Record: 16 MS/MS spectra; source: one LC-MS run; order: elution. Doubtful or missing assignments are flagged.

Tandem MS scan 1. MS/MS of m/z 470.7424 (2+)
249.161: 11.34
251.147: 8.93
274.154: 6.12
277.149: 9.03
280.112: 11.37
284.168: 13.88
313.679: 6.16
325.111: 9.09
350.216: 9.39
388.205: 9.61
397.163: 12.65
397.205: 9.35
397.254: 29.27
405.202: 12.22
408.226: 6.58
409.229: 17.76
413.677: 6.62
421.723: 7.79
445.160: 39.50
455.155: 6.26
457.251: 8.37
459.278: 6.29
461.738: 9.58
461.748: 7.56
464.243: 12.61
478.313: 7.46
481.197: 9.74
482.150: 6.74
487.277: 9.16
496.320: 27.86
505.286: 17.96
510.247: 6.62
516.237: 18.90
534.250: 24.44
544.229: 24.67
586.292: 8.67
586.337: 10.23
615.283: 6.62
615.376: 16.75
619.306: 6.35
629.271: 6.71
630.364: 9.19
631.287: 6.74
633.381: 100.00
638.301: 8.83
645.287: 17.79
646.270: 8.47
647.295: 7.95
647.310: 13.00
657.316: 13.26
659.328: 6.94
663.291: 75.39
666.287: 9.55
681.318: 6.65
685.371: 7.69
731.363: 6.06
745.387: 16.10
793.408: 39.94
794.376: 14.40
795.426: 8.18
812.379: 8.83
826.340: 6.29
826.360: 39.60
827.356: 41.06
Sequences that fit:
- FC[Carbamidomethyl]HVLHK - near certain
PTMs: carbamidomethylation on C2
Matched intensity: 41%
Protein: Huntingtin-interacting protein 1-related protein (HIP1R, O75146)
Residues the ladder does not order: none
Assignments:
633.38  y5
793.41  y6
445.16  b3
397.25  y3
496.32  y4
544.23  b4
516.24  a4
794.38  b6
284.17  y2
657.32  b5
397.16  int. C[Carbamidomethyl]HV
280.11  a2
461.74  precursor-H2O++
350.22  int. HVL
397.21  y6++
487.28  int. HVLH
478.31  y4-H2O
510.25  int. C[Carbamidomethyl]HVL

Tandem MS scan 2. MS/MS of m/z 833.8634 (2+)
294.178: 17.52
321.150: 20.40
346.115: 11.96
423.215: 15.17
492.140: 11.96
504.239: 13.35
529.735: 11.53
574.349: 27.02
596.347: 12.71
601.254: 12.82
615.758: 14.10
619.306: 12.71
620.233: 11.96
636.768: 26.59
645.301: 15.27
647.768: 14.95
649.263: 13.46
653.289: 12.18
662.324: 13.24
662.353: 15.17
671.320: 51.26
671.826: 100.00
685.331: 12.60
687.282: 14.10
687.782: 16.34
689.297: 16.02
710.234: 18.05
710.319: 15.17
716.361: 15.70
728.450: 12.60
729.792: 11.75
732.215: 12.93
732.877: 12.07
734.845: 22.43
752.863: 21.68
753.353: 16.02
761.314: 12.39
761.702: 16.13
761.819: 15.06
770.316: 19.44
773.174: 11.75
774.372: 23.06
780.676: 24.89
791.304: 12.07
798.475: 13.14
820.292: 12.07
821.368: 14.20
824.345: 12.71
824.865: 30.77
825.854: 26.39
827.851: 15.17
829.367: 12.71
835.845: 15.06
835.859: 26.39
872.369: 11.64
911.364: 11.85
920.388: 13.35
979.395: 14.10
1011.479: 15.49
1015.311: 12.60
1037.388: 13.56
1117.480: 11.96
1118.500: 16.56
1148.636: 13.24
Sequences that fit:
- YKEENNDHLDDFK - very likely
PTMs: none
Matched intensity: 13%
Protein: Ubiquitin carboxyl-terminal hydrolase 8 (USP8, P40818)
Residues the ladder does not order: Y1-E4, N5-D7, H8-D11, F12-K13
Assignments:
824.87  precursor-H2O++
774.37  y6
294.18  y2
687.78  b11++ isotope
687.28  b11++
619.31  y5-H2O
761.31  b6-NH3
1117.48  y9
872.37  y7-NH3

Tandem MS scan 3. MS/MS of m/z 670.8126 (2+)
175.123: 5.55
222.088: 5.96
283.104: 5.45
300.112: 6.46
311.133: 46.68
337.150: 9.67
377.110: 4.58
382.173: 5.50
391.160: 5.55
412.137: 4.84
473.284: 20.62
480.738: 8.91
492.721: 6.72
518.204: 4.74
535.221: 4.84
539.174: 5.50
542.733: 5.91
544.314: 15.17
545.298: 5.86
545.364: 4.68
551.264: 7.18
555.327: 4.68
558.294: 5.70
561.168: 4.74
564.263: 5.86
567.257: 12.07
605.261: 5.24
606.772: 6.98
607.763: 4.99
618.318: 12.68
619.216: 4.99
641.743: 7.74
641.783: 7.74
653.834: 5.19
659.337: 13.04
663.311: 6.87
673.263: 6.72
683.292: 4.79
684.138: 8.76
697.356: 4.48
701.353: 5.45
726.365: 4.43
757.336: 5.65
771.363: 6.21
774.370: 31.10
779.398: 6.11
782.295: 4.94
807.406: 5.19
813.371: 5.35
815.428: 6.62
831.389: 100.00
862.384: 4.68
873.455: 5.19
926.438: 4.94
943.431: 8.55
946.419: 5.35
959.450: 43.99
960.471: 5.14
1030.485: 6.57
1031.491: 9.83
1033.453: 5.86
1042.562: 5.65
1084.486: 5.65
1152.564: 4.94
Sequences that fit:
- [Gln->pyro-Glu]-QQAAQGDDAGLQR - near certain
PTMs: cyclisation to pyroglutamate on the N-terminus
Matched intensity: 53%
Protein: Utrophin (UTRN, P46939)
Residues the ladder does not order: Q1-Q2, G10-R13
Assignments:
831.39  y8
311.13  b3
959.45  y9
774.37  y7
473.28  y4
544.31  y5
659.34  y6
567.26  b6
551.26  y11++
606.77  y12-NH3++
1030.49  y10
222.09  b2-H2O
757.34  y7-NH3
1084.49  y11-NH3
382.17  b4
813.37  y8-H2O

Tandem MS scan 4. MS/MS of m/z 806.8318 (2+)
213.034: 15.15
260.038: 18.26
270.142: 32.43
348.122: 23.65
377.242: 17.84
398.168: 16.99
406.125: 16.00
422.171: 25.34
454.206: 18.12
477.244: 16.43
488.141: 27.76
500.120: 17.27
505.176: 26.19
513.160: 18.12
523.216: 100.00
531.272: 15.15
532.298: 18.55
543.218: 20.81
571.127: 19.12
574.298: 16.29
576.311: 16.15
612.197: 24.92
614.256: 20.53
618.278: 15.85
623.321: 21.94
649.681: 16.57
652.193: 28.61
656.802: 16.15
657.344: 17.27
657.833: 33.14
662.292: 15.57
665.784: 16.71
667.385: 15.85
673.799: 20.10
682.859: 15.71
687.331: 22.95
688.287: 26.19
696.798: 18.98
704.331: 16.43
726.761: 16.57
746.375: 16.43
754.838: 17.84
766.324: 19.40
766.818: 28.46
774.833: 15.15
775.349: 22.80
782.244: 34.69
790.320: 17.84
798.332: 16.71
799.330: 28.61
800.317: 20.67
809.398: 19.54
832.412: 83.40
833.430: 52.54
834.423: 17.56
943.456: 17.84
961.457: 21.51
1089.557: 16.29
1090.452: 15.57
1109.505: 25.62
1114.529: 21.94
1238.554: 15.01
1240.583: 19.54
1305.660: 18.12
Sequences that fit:
- C[Carbamidomethyl]SQEM[Oxidation]EPVITC[Carbamidomethyl]DK - very likely
PTMs: carbamidomethylation on C1, oxidation on M5 and carbamidomethylation on C11
Matched intensity: 25%
Protein: Epsilon-sarcoglycan (SGCE, O43556)
Residues the ladder does not order: C1-E4, P7-I9, C11-K13
Assignments:
523.22  y4
832.41  y7
488.14  b4-NH3
505.18  b4
422.17  y3
961.46  y8
943.46  y8-H2O
798.33  precursor-NH3++
406.13  int. EM[Oxidation]E
1090.45  b9
774.83  precursor-CH4SO++

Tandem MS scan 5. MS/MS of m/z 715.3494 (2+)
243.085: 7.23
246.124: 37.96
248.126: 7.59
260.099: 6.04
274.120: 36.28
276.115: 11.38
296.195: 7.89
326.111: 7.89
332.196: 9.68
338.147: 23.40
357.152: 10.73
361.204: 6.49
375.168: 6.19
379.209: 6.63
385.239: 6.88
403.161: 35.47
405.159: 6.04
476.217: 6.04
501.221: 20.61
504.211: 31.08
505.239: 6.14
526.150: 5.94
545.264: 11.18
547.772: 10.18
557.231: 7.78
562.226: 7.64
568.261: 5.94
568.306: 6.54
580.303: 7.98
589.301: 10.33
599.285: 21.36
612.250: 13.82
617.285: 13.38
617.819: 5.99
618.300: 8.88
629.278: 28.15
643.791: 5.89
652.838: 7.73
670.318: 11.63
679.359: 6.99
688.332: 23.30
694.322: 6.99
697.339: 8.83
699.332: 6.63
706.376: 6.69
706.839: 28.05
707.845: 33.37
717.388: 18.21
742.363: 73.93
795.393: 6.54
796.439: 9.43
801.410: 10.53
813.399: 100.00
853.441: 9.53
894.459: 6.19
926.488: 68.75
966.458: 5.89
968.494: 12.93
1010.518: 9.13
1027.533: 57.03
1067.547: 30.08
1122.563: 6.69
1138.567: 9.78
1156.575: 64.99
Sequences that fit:
- C[Carbamidomethyl]LETLAIQC[Carbamidomethyl]GHK - near certain
PTMs: carbamidomethylation on C1 and carbamidomethylation on C9
Matched intensity: 65%
Protein: Rho GTPase-activating protein 45 (ARHGAP45, Q92619)
Residues the ladder does not order: C1-L2, C9-K12
Assignments:
813.40  y7
742.36  y6
926.49  y8
1156.58  y10
1027.53  y9
246.12  a2
274.12  b2
403.16  b3
504.21  b4
629.28  y5
706.84  precursor-NH3++
688.33  b6
599.29  b5-H2O
501.22  y4
612.25  y5-NH3
617.29  b5
670.32  b6-H2O
801.41  b7
589.30  a5
1138.57  y10-H2O
1010.52  y9-NH3
375.17  a3
476.22  a4

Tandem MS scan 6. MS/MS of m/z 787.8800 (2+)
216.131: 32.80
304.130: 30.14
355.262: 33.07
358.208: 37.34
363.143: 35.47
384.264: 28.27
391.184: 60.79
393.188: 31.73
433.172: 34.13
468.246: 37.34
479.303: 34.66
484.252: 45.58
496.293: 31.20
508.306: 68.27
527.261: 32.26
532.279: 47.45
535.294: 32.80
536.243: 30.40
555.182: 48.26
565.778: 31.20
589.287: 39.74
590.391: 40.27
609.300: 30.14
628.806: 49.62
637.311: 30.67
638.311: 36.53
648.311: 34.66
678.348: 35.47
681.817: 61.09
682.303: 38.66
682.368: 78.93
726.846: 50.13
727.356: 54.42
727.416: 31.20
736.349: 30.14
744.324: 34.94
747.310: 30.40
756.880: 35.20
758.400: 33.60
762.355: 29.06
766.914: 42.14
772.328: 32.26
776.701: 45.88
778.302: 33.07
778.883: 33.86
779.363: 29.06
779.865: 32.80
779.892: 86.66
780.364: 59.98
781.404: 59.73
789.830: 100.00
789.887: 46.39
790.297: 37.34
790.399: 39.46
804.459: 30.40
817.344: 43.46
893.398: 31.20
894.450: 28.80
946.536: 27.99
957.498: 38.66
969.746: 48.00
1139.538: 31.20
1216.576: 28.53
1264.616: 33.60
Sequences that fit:
- VANLHFPNQYEDK - very likely
PTMs: none
Matched intensity: 18%
Protein: Sterile alpha motif domain-containing protein 9-like (SAMD9L, Q8IVG5)
Residues the ladder does not order: V1-H5, P7-N8, Q9-Y10, E11-K13
Assignments:
682.37  b6
391.18  y3
780.36  precursor-NH3++ 2nd isotope
682.30  y5
648.31  b11-H2O++
778.88  precursor-H2O++
535.29  b5
779.87  precursor-NH3++ isotope
893.40  y7
536.24  y4-H2O
779.36  precursor-NH3++

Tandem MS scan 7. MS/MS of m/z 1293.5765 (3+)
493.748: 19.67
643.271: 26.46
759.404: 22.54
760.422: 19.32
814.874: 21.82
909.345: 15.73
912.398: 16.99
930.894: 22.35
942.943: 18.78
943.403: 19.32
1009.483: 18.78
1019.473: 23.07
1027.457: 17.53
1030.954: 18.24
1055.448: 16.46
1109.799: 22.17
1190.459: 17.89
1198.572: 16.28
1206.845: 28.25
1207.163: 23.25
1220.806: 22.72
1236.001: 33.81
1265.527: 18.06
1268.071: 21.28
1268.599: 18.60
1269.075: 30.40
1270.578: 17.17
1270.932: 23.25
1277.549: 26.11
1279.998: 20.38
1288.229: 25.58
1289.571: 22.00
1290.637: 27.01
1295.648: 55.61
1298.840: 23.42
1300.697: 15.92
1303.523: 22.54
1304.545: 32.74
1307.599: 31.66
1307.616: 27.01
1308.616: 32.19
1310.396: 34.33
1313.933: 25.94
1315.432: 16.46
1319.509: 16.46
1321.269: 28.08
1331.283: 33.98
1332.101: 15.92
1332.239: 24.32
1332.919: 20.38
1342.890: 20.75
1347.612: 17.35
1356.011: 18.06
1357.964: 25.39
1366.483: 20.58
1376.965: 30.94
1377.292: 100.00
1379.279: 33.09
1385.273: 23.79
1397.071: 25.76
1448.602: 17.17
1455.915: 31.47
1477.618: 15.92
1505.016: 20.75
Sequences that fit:
- C[Carbamidomethyl]HESQGELSSAPEAPGTQEGPTC[Carbamidomethyl]DGTPLPEPGTSELR - toss-up
Assignments:
759.40  y7
1289.57  y25-H2O++
814.87  y15++
1265.53  b12-H2O
1198.57  y23++

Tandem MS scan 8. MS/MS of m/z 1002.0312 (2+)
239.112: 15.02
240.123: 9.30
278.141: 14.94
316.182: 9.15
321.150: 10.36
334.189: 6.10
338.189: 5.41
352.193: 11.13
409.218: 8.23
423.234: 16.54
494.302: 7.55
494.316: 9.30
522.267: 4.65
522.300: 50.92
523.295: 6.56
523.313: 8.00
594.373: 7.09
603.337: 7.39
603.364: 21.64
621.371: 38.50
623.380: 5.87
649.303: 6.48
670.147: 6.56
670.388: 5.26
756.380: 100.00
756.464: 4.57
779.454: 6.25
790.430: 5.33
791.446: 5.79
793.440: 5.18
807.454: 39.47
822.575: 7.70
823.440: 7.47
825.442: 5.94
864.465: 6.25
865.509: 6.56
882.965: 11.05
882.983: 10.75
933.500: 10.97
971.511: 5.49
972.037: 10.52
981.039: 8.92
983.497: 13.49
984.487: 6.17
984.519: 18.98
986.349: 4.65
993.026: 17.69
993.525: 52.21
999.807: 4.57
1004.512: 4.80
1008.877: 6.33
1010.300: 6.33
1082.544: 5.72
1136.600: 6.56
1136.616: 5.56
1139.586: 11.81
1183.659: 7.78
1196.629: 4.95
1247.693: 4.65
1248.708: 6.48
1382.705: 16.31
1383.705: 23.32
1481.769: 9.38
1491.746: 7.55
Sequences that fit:
- HTIAVVWGGVNIPHSPYR - near certain
PTMs: none
Matched intensity: 63%
Protein: Filamin-B (FLNB, O75369)
Residues the ladder does not order: G9-V10, N11-I12, P13-H14, S15-R18
Assignments:
756.38  y6
993.53  precursor-NH3++
522.30  b5
807.45  b7
621.37  b6
1383.71  y12 isotope
603.36  b6-H2O
993.03  precursor-H2O++
423.23  b4
1382.71  y12
239.11  b2
983.50  y8
1139.59  y10
352.19  b3
933.50  y17++
882.98  y16++
321.15  y2-NH3
1481.77  y13
779.45  a7
864.47  b8
334.19  b3-H2O
1196.63  y11
522.27  y4
1247.69  b12

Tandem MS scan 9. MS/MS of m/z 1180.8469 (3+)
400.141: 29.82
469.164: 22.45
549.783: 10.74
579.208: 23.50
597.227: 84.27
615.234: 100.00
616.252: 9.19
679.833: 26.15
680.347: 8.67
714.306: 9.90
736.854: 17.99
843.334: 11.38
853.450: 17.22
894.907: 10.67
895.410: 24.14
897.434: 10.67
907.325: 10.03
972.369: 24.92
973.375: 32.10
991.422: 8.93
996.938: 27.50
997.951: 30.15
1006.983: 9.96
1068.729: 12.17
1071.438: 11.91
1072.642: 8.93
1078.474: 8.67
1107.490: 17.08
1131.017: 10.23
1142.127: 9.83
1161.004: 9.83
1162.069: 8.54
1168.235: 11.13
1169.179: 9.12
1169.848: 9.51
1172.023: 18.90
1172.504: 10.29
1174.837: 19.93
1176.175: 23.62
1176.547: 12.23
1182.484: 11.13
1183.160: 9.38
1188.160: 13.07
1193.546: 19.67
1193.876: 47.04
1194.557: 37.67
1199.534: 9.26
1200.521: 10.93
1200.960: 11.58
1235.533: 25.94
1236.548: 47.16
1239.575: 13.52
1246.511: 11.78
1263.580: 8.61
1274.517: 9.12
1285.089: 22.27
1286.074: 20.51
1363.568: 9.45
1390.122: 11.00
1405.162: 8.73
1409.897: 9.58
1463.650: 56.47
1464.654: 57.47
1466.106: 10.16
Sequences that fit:
- [Gln->pyro-Glu]-QGSGSSQPMEVQEGYGFGSGDDPYSSAEPHVSGVK - very likely
PTMs: cyclisation to pyroglutamate on the N-terminus
Matched intensity: 39%
Protein: Transcription intermediary factor 1-beta (TRIM28, Q13263)
Residues the ladder does not order: Q1-S5, S6-Q7, P8-M9, Q12-G14, G16-F17, G18-D21, D22-K35
Assignments:
615.23  b7
597.23  b7-H2O
1463.65  y28++
400.14  b5
996.94  y20++
1235.53  y24++
972.37  b10
469.16  b6-H2O
1285.09  y25++
1174.84  precursor-H2O+++
736.85  y14++
1071.44  b11
843.33  b9
1182.48  b12-NH3
894.91  y18++
714.31  int. PMEVQE
1078.47  y21++

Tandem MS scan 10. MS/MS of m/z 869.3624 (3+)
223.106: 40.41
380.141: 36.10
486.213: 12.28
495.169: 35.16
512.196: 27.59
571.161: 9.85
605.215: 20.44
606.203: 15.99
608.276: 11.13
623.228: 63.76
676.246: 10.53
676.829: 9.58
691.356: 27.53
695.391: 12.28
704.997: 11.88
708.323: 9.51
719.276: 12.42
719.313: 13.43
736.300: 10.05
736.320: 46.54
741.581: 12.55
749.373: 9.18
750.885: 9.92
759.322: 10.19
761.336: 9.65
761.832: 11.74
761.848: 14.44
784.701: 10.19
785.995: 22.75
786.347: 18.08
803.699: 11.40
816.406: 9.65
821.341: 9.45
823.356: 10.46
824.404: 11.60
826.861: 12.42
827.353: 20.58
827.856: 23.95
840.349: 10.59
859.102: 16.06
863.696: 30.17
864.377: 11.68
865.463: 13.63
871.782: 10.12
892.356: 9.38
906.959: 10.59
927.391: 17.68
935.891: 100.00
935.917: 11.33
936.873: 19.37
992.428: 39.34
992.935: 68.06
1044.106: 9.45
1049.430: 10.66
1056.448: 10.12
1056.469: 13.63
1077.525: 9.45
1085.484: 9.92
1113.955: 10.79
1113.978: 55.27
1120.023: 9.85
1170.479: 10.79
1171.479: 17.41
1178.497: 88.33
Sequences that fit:
- SYEDQLSMMSDHLC[Carbamidomethyl]SMNETLSK - very likely
PTMs: carbamidomethylation on C14
Matched intensity: 59%
Protein: Protein phosphatase 1 regulatory subunit 21 (PPP1R21, Q6ZMI0)
Residues the ladder does not order: S1-Y2, S10-M16, N17-K22
Assignments:
935.89  y16++
1178.50  y20++
992.94  y17++ isotope
623.23  b5
1113.98  y19++
736.32  b6
223.11  a2
992.43  y17++
380.14  b3
495.17  b4
863.70  precursor-NH3+++
691.36  y6
605.22  b5-H2O
927.39  y16-NH3++
606.20  b5-NH3
1056.47  y18++
719.28  b6-NH3
826.86  y14++
761.83  y13++ isotope
823.36  b7
761.34  y13++
708.32  a6

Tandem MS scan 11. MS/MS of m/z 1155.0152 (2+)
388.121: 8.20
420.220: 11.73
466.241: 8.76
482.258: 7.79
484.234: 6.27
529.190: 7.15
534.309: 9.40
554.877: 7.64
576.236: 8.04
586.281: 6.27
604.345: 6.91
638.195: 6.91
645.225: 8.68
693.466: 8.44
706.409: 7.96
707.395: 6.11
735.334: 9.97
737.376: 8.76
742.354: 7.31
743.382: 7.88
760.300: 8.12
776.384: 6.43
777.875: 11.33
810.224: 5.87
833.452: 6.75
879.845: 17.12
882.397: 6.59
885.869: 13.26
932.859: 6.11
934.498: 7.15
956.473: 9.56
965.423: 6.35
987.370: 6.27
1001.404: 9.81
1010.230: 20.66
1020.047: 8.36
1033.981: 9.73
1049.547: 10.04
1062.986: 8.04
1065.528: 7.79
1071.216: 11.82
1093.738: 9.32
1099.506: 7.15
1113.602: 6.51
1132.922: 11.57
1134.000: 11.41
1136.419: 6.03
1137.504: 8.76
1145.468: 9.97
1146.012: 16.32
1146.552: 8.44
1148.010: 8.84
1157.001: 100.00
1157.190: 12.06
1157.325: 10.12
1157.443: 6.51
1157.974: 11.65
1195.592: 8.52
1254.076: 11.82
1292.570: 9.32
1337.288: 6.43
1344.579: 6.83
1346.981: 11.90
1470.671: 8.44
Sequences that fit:
- NEQFGSC[Carbamidomethyl]YQFNTQTALSWK - very likely
PTMs: carbamidomethylation on C7
Matched intensity: 10%
Protein: Lymphocyte antigen 75 (LY75, O60449)
Residues the ladder does not order: N1-G5, S6-Q9, F10-N11, Q13-T14, A15-L16, S17-K19
Assignments:
1146.01  precursor-H2O++
420.22  y3
1195.59  y10
576.24  b5
934.50  y8
604.35  y5
833.45  y7

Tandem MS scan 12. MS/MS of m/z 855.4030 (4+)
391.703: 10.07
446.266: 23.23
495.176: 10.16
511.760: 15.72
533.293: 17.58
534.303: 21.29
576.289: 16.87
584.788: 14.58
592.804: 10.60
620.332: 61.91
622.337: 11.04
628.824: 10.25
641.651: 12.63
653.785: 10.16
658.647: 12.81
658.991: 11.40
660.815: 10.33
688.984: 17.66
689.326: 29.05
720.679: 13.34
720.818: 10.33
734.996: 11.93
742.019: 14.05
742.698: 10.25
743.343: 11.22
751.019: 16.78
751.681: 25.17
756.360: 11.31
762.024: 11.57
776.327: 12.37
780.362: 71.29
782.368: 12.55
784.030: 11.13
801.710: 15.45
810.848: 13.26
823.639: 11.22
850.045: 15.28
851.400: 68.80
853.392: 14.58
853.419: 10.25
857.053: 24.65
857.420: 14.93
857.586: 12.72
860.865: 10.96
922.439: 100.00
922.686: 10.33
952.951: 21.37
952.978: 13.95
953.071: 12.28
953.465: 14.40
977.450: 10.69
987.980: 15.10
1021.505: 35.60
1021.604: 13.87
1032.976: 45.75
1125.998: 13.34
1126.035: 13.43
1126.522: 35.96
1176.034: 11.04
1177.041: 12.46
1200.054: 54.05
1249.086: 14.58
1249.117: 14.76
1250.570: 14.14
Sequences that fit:
- LFVDGISSHDLHQGQVGNC[Carbamidomethyl]WFVAAC[Carbamidomethyl]SSLASR - very likely
PTMs: carbamidomethylation on C19 and carbamidomethylation on C25
Matched intensity: 40%
Protein: Calpain-5 (CAPN5, O15484)
Residues the ladder does not order: L1-L11, H12-N18, L28-R31
Assignments:
922.44  y9
780.36  y7
851.40  y8
620.33  y6
1032.98  b19++
1021.51  y10
446.27  y4
688.98  b19+++
751.02  b20+++
584.79  y11++
1249.09  b22++
952.98  b18++
1126.04  b20++
592.80  b11++

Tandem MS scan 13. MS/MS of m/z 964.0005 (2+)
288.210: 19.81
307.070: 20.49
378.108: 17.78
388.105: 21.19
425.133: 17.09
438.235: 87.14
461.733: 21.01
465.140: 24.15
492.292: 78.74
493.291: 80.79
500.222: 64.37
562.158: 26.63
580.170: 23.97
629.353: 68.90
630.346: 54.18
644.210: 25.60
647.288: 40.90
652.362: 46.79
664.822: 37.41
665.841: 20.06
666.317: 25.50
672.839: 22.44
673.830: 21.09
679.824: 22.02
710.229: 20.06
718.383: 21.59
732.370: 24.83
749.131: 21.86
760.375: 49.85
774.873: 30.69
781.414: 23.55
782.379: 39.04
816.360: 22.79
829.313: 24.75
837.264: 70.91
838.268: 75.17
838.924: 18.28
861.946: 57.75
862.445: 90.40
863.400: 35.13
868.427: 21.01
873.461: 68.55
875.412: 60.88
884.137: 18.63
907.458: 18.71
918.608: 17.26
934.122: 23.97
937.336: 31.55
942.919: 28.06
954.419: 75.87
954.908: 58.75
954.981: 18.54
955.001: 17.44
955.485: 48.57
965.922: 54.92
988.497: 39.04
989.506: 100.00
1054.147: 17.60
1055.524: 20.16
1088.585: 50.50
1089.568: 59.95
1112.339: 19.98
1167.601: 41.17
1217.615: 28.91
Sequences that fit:
- FGHGTFLLC[Carbamidomethyl]LETIYQK - near certain
PTMs: carbamidomethylation on C9
Matched intensity: 27%
Protein: Haloacid dehalogenase-like hydrolase domain-containing 5 (HDHD5, Q9BXW7)
Residues the ladder does not order: F1-G2, H3-T5, C9-L10, T12-I13, Y14-K16
Assignments:
862.45  y14++ isotope
438.24  y3
873.46  b8
500.22  b5
861.95  y14++
760.38  b7
955.49  precursor-NH3++
652.36  y5
1167.60  y9
647.29  b6
781.41  y6
679.82  b12-H2O++
954.98  precursor-H2O++

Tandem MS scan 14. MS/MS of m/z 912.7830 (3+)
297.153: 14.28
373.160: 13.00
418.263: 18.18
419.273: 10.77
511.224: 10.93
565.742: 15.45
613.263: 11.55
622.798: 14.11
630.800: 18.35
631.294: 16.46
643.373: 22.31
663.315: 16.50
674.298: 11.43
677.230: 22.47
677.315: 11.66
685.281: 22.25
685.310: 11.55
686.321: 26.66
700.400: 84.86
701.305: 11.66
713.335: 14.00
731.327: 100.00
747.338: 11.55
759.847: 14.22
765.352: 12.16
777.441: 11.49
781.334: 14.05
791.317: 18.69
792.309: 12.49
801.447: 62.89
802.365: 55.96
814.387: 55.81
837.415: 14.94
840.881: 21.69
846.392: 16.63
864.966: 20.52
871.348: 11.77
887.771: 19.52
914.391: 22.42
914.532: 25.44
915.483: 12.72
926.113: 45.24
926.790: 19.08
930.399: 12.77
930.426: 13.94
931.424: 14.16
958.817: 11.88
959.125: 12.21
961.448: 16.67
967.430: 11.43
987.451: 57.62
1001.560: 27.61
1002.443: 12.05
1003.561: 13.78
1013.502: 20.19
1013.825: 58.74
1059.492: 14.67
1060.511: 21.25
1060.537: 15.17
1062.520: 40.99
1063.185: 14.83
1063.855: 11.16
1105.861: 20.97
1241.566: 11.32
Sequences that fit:
- QGAAC[Carbamidomethyl]NVLFVNSVDMESLTGPQAISK - very likely
PTMs: carbamidomethylation on C5
Matched intensity: 25%
Protein: Tensin-1 (TNS1, Q9HBL0)
Residues the ladder does not order: Q1-V7, N11-E16, P21-Q22, A23-K26
Assignments:
700.40  y7
801.45  y8
814.39  b8
1001.56  y10
914.53  y9
643.37  y6
418.26  y4
961.45  b9
1060.54  b10
297.15  int. PQA
701.31  b7
Probably co-isolated: FGQDFSTFLEAGVEM[Oxidation]AGQAPSQEDR (3+), giving y6 731.33, y7 802.37, b8 930.40, y8 930.43, y9 987.45

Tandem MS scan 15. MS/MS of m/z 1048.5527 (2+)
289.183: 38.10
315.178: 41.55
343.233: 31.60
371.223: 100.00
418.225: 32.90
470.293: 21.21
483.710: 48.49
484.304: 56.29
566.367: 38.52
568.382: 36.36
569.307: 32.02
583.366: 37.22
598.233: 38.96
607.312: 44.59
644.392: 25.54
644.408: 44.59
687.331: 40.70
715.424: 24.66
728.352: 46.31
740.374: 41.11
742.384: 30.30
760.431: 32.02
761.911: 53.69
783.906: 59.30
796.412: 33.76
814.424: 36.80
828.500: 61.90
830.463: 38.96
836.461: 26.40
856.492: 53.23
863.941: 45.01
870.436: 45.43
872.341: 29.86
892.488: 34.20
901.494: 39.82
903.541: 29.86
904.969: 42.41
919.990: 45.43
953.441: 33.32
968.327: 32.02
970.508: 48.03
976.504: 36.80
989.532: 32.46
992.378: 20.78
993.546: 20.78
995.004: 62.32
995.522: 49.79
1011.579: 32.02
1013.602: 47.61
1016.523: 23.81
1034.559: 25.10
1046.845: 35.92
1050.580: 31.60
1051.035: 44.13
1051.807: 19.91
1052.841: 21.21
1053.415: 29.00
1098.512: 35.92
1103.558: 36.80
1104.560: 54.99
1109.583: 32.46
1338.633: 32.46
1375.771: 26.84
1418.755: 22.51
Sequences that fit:
- VGTLVLC[Carbamidomethyl]LHDSADALLEAAK - very likely
- VGTLVLC[Carbamidomethyl]LHSDADALLEAAK - long shot
PTMs: carbamidomethylation on C7
Matched intensity: 27%
Protein: Ceramide synthase 6 (CERS6, Q6ZMG9)
Residues the ladder does not order: V1-G2, C7-L8, D10-S11, A18-K20
Assignments (best match):
371.22  b4
828.50  a8
856.49  b8
970.51  y18++
919.99  y17++
901.49  y9
830.46  y8
289.18  y3
583.37  b6
1103.56  y11
418.23  y4
343.23  a4
644.39  y6
715.42  y7
470.29  b5
993.55  b9

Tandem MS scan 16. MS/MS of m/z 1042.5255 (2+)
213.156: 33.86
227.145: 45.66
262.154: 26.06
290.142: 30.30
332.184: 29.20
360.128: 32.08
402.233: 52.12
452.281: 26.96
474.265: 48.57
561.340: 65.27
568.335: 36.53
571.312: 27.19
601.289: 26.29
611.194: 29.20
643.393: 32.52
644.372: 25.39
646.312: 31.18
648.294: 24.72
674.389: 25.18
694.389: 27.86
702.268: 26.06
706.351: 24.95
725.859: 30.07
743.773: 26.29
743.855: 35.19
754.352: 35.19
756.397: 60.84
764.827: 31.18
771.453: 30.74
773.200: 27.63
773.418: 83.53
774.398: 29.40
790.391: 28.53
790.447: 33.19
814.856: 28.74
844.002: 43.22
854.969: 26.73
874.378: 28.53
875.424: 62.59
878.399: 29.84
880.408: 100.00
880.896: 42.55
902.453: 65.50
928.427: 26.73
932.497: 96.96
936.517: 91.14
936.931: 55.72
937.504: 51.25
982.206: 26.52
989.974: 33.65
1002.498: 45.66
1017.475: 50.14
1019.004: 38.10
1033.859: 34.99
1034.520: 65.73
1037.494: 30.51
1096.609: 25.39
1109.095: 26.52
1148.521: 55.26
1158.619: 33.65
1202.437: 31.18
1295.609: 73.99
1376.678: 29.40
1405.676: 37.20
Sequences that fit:
- VILFSTQFMDEADILADR - very likely
PTMs: none
Matched intensity: 28%
Protein: ABC-type organic anion transporter ABCA8 (ABCA8, O94911)
Residues the ladder does not order: V1-I2, L3-Q7, A12-I14, L15-A16, D17-R18
Assignments:
936.52  b8
773.42  y7
1295.61  y11
902.45  y8
756.40  y7-NH3
1148.52  y10
1017.48  y9
474.27  y4
754.35  y13-NH3++
213.16  b2
643.39  b6-H2O
771.45  b7-H2O
290.14  y2
648.29  y11++

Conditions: Sample from Homo sapiens. The protease here was trypsin. Measurements were performed with autoflex as the instrument.